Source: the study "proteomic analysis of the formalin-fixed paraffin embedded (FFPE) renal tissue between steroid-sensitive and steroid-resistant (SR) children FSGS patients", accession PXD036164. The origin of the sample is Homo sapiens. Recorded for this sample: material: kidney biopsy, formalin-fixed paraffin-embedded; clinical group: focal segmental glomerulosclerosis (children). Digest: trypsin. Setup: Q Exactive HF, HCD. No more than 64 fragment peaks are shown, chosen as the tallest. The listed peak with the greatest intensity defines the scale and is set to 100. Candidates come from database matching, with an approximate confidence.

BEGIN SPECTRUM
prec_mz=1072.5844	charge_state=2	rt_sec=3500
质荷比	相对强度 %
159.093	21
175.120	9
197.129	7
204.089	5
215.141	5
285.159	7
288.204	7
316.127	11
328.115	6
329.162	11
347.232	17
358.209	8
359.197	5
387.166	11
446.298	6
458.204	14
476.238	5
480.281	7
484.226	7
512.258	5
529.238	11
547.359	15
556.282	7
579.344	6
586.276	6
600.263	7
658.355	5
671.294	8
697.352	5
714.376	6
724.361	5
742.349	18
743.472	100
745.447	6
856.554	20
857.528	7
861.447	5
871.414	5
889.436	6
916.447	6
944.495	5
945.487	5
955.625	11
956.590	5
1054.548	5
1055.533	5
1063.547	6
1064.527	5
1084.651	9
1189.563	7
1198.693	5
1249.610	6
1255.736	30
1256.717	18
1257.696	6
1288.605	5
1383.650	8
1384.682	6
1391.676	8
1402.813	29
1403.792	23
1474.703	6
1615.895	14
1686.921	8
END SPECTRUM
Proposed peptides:
1. AAWEAGK[Formyl]FGNEVIPVTVTVK, 90%
Mods: formylation on K7
Formula: C99H154N24O29
Error: +10.7 ppm
Explained intensity: 57%
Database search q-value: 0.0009
Protein: Acetyl-CoA acetyltransferase, mitochondrial (ACAT1, P24752)
Protein's organism: Homo sapiens
What each peak is: 159.09 -> Imm-W | 197.13 -> internal-PV | 285.16 -> internal-AGK[Formyl] | 329.16 -> b3 | 347.23 -> y3 | 387.17 -> internal-AWE | 446.30 -> y4 | 458.20 -> b4 | 529.24 -> b5 | 742.35 -> b7 | 743.47 -> y7 | 856.55 -> y8 | 871.41 -> b8-H2O | 889.44 -> b8 | 955.63 -> y9 | 1063.55 -> precursor-H2O++ | 1084.65 -> y10 | 1198.69 -> y11 | 1255.74 -> y12 | 1288.61 -> b12 | 1383.65 -> b13-H2O | 1402.81 -> y13 | 1615.90 -> y15 | 1686.92 -> y16